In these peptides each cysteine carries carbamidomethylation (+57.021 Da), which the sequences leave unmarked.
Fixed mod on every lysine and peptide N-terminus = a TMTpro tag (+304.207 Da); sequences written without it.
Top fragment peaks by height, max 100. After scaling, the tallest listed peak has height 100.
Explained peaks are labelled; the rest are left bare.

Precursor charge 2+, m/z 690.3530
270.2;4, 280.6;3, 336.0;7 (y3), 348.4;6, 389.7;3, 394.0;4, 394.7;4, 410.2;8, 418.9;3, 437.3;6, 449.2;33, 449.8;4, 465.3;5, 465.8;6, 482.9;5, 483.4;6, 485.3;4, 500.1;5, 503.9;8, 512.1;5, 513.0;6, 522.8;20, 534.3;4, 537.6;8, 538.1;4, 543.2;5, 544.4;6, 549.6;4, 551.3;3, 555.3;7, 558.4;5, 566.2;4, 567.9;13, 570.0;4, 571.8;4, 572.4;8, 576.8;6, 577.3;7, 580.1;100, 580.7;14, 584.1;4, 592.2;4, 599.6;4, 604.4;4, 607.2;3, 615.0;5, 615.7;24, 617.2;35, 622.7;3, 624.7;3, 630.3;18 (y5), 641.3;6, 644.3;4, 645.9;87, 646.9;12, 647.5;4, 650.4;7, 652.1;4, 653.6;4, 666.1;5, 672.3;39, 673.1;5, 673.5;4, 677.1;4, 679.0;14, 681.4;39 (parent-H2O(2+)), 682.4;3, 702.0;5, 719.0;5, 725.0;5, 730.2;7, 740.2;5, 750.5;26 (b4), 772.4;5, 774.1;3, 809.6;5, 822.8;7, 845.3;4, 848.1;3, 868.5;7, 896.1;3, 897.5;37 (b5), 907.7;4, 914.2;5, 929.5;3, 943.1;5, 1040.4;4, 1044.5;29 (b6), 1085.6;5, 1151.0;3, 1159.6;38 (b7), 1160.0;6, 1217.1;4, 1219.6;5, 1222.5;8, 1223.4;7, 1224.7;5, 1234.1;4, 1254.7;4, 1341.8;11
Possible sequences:
- NLFAFFDMA 0.99
Elemental formula: C60[13C]7H95N11[15N]2O16S
Monoisotopic mass: 1378.6916 Da
Intensity explained: 20%
Backbone bonds with an ion: 4 of 8
Observed mass: 1378.691 Da
Cleavage: one end was not made by the enzyme
Order not fixed by the main ion series: N1-A4, M8-A9

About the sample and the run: The sample analysed here came from Mus musculus. The sample: material: retina; mixed conditions: nine mouse strains at 4, 12 and 18 months, both sexes, plus pooled carrier channel. Enzymatic digestion was performed using trypsin. Run on Orbitrap Eclipse, fragmented with CID. Low-resolution MS/MS; allow 0.5 m/z on fragment masses.